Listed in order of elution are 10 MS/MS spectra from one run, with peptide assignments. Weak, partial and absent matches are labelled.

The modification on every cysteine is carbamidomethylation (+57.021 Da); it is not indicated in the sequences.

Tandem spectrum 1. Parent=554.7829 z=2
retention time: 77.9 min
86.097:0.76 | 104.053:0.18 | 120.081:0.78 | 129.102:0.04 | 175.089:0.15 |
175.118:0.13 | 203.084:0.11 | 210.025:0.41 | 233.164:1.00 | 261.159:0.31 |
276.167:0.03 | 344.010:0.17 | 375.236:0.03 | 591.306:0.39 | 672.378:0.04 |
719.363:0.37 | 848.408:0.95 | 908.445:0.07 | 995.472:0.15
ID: LFEQSEVTR, near certain
Intensity explained: 81%
Order not fixed by the main ion series: S5-E6
Annotated peaks: L/I immonium at 86.10; F immonium at 120.08; y1 at 175.12; a2 at 233.16; b2 at 261.16; y2 at 276.17; y3 at 375.24; y5 at 591.31; y6 at 719.36; y7 at 848.41; y8 at 995.47

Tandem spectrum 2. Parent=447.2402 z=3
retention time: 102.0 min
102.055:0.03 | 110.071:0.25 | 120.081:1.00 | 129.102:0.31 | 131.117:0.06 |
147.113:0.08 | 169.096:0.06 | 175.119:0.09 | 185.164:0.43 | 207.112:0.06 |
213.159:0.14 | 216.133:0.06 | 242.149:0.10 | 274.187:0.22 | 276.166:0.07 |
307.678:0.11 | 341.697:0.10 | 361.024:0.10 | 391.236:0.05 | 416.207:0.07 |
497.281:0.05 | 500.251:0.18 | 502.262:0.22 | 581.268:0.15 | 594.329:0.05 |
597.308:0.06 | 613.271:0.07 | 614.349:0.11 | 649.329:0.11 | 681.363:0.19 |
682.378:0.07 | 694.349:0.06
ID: LQVPAHLGYGER, near certain
Intensity explained: 20%
Order not fixed by the main ion series: L1-Q2, P4-A5, G8-E11
Annotated peaks: E immonium at 102.06; H immonium at 110.07; y1 at 175.12; b2 at 242.15; y7^2 at 416.21; y9^2 at 500.25; y5 at 581.27; y6 at 694.35

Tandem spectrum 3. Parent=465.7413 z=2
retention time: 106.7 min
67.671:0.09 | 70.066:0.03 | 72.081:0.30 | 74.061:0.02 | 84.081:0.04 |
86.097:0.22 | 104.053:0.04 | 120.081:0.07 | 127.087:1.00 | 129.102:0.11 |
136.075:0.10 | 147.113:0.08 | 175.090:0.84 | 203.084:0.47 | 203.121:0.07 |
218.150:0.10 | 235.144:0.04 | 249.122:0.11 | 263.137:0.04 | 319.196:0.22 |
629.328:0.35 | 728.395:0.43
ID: AMVYFTAK, near certain
Intensity explained: 70%
Order not fixed by the main ion series: A1-M2, Y4-F5
Annotated peaks: V immonium at 72.08; T immonium at 74.06; K-NH3 immonium at 84.08; M immonium at 104.05; F immonium at 120.08; y1-H2O at 129.10; Y immonium at 136.08; y1 at 147.11; a2 at 175.09; b2 at 203.08; y2 at 218.15; int(VY-CO) at 235.14; int(FT) at 249.12; int(VY) at 263.14; y3 at 319.20; y5 at 629.33; y6 at 728.40

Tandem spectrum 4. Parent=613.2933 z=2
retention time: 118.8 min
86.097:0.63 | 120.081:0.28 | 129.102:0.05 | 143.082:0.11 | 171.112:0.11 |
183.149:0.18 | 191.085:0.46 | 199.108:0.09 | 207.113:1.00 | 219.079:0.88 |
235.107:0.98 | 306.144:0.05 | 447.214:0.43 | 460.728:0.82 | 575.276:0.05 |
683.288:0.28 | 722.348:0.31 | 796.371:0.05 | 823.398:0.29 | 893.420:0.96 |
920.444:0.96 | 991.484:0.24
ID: SFAPTFEEAAR, near certain
Intensity explained: 57%
Order not fixed by the main ion series: S1-F2, E7-R11
Annotated peaks: F immonium at 120.08; int(AA) at 143.08; int(PT-CO) at 171.11; int(PT) at 199.11; a2 at 207.11; b2 at 235.11; b3 at 306.14; y8^2 at 460.73; y5 at 575.28; y6 at 722.35; y7 at 823.40; y8 at 920.44; y9 at 991.48

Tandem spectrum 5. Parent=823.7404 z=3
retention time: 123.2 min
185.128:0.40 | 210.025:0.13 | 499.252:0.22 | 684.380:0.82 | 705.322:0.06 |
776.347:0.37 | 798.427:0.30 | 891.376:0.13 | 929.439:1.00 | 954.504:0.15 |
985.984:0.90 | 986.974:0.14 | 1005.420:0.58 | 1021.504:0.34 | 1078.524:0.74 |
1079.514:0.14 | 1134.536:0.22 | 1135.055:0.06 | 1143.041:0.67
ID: ALENAINNLRGGAAVNDANAEESR, very likely
Intensity explained: 76%
Order not fixed by the main ion series: A1-L2, N7-V15, N19-R24
Annotated peaks: b2 at 185.13; b5 at 499.25; y6 at 705.32; y7 at 776.35; y8 at 891.38; y18^2 at 929.44; y19^2 at 985.98; y9 at 1005.42; y20^2 at 1021.50; y21^2 at 1078.52; y22-NH3^2 at 1134.54; y22^2 at 1143.04

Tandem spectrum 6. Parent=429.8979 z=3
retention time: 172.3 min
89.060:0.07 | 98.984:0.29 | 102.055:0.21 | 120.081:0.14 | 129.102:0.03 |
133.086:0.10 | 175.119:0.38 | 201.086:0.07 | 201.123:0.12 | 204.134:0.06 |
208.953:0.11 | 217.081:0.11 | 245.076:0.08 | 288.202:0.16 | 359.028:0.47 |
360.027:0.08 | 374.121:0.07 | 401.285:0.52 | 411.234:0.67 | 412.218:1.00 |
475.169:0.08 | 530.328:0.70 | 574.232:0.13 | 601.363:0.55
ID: VTDEELAELIR, near certain
Intensity explained: 51%
Order not fixed by the main ion series: V1-T2, D3-E5
Annotated peaks: E immonium at 102.06; y1 at 175.12; int(AE) at 201.09; b2 at 201.12; int(TD) at 217.08; int(DE) at 245.08; y2 at 288.20; int(DEE) at 374.12; y3 at 401.29; int(TDEE) at 475.17; y4 at 530.33; b5 at 574.23; y5 at 601.36

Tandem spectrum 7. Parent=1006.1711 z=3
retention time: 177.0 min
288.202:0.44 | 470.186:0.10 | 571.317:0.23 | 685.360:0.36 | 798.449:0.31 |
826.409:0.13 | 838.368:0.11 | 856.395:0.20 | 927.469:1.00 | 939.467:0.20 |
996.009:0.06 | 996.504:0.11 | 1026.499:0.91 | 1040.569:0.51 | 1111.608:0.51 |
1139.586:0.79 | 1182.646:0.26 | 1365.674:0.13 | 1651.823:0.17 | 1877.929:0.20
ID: VHTSACTVAVLPEPDEQAAIEINPADLR, very likely
Intensity explained: 83%
Order not fixed by the main ion series: V1-V8, A9-V10, P12-E13, P14-Q17, I20-E21, P24-D26, L27-R28
Annotated peaks: y2 at 288.20; int(PDEQ) at 470.19; y5 at 571.32; y6 at 685.36; y7 at 798.45; y15^2 at 826.41; b8 at 856.40; y17^2 at 939.47; y18^2 at 996.01; y18^2 M+1 at 996.50; b10 at 1026.50; y9 at 1040.57; y10 at 1111.61; b11 at 1139.59; y11 at 1182.65; b13 at 1365.67; y15 at 1651.82; y17 at 1877.93

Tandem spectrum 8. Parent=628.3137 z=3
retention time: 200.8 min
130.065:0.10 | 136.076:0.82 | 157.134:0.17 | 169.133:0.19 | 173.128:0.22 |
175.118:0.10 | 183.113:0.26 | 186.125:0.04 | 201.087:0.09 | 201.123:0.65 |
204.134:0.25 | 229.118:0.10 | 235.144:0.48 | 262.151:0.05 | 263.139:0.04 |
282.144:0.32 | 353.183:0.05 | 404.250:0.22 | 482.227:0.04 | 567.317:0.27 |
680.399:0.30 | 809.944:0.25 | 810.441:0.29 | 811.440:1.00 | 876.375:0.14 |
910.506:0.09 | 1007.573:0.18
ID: EVAAEFDNPVMLYSIGK, near certain
Intensity explained: 68%
Order not fixed by the main ion series: E1-V2, A3-N8, S14-I15, G16-K17
Annotated peaks: Y immonium at 136.08; y2-H2O at 186.13; int(AE) at 201.09; a2 at 201.12; y2 at 204.13; b2 at 229.12; b3-H2O at 282.14; b4-H2O at 353.18; y4 at 404.25; b5-H2O at 482.23; y5 at 567.32; y6 at 680.40; y7 at 811.44; b8 at 876.38; y8 at 910.51; y9 at 1007.57

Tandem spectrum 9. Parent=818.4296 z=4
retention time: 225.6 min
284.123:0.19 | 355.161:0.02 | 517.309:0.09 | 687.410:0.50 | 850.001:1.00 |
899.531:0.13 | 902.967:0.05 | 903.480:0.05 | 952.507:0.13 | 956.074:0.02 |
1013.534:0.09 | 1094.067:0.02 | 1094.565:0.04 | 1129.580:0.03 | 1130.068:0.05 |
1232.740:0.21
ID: SSAASFRVEKDLLGTLEVPADAYYGIQTLR, toss-up
Annotated peaks: int(PAD) at 284.12; int(PADA) at 355.16; y4 at 517.31; y6 at 687.41; b17^2 at 902.97; b18^2 at 952.51; y8 at 1013.53; b21^2 at 1094.07; b21^2 M+1 at 1094.57; b22^2 at 1129.58

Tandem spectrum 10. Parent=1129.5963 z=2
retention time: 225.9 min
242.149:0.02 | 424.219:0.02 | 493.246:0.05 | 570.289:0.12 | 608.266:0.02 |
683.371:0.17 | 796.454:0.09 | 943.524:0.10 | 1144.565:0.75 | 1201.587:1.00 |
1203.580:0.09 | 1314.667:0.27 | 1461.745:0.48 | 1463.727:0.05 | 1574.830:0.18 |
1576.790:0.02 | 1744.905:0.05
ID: AIEQAGLIFLGPPASAIDAMGSK selected as M+1, very likely
Intensity explained: 95%
Order not fixed by the main ion series: A1-A5, P12-I17, A19-K23
Annotated peaks: int(AGL) at 242.15; b4-H2O at 424.22; y5 at 493.25; b6 at 570.29; y6 at 608.27; b7 at 683.37; b8 at 796.45; b9 at 943.52; y12 at 1144.57; y13 at 1201.59; y14 at 1314.67; y15 at 1461.75; y16 at 1574.83; y18 at 1744.91

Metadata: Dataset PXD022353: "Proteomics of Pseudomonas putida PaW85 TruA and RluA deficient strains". Material from Pseudomonas putida KT2440 was analysed. Conditions of this sample: strain: PaW85 (KT2440 isogenic); material: whole cells; genotype: rluA deletion; medium: M9 glucose + casamino acids; time: mid-log phase. The proteins had been digested by trypsin. Data were collected on LTQ Orbitrap XL.